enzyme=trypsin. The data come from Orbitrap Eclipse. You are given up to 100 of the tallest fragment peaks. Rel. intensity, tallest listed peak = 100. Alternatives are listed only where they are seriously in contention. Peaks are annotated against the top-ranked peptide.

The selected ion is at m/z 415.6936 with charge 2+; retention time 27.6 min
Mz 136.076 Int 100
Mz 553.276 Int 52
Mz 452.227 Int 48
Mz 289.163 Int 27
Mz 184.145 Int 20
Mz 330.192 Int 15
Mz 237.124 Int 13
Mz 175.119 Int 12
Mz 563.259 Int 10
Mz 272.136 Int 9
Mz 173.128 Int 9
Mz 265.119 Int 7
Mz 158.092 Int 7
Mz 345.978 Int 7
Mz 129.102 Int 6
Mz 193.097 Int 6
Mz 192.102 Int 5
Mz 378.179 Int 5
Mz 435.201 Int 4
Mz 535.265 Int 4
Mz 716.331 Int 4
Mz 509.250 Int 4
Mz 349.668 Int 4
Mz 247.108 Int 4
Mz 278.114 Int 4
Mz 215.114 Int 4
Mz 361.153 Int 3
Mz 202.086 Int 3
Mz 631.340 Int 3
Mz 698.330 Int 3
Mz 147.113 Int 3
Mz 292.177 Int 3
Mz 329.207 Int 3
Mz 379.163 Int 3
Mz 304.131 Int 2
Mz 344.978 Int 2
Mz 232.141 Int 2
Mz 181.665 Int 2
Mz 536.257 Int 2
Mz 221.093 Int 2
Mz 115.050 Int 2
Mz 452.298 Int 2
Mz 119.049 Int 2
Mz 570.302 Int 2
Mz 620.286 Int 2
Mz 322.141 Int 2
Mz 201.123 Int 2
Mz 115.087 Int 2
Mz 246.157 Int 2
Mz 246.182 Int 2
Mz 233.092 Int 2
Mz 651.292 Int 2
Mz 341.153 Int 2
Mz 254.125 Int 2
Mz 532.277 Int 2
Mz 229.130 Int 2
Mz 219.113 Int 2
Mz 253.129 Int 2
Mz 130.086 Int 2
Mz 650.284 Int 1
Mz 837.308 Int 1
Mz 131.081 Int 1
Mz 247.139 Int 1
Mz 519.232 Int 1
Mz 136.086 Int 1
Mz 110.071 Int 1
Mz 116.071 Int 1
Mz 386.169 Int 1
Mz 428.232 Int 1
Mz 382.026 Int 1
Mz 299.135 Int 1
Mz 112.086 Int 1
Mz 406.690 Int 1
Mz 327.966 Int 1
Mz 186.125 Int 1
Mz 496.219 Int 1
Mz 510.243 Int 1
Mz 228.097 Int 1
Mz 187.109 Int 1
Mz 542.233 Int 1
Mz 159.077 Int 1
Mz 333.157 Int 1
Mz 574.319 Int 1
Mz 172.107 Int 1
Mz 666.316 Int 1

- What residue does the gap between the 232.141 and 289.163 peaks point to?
  Taking the difference yields 57.022, in agreement with glycine (G), residue mass 57.021.

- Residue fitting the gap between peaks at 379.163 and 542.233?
  Difference 163.070, in line with tyrosine (Y) (residue mass 163.063).

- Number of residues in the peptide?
  8 residues.

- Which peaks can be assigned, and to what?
  175.119 [y1] | 232.141 [y2] | 289.163 [y3] | 452.227 [y4] | 553.276 [y5] | 716.331 [y6] | 115.050 [b2] | 278.114 [b3] | 379.163 [b4] | 542.233 [b5] | 158.092 [y1-NH3] | 215.114 [y2-NH3] | 272.136 [y3-NH3] | 435.201 [y4-NH3] | 535.265 [y5-H2O] | 698.330 [y6-H2O] | 349.668 [y6-H2O²⁺] | 378.179 [y7-H2O²⁺] | 361.153 [b4-H2O] | 406.690 [p-H2O²⁺] | 193.097 [GY-CO internal] | 221.093 [GY internal] | 237.124 [YT-CO internal] | 247.108 [YT-H2O internal] | 265.119 [YT internal] | 304.131 [GYT-H2O internal] | 322.141 [GYT internal] | 112.086 [imm. R-NH3] | 136.076 [imm. Y]

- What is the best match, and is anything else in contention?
  * GGYTYGGR, 99%